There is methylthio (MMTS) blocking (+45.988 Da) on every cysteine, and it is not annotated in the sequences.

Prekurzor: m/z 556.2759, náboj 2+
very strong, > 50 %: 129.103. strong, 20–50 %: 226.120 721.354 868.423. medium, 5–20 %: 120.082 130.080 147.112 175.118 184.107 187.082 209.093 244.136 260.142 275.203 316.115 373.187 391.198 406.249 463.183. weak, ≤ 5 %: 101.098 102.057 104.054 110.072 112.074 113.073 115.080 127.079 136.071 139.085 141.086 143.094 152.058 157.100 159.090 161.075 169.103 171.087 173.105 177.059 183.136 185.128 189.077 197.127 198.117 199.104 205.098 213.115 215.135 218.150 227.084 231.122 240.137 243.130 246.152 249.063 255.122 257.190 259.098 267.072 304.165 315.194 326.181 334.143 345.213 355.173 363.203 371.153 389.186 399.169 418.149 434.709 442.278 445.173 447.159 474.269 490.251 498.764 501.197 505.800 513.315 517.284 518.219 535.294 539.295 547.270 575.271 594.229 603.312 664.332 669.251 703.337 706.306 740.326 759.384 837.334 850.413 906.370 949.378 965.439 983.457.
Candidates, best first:
#1 DKFGEEMKK (0.99)
Modifications: none | Cleavages seen: 8 of 8 | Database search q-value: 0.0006 | Observed mass: 1110.537 Da | Residues the ladder does not order: none
Peak labels:
104.054	imm. M
120.082	imm. F
129.103	y1-H2O
147.112	y1
226.120	b2-H2O
275.203	y2
316.115	int(GEE)
363.203	a3
373.187	b3-H2O
389.186	int(EMK)
391.198	b3
406.249	y3
434.709	y7++
463.183	int(FGEE)
490.251	y8-NH3++
498.764	y8++
517.284	y4-H2O
535.294	y4
547.270	p-H2O++
664.332	y5
703.337	y6-H2O
706.306	b6
721.354	y6
837.334	b7
850.413	y7-H2O
868.423	y7
965.439	b8

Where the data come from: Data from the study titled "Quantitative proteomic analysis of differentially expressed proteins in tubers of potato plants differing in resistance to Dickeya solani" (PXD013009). Derived from Solanum tuberosum. Recorded for this sample: material: tuber tissue. Digestion of the proteins employed trypsin. These spectra were measured on Q Exactive.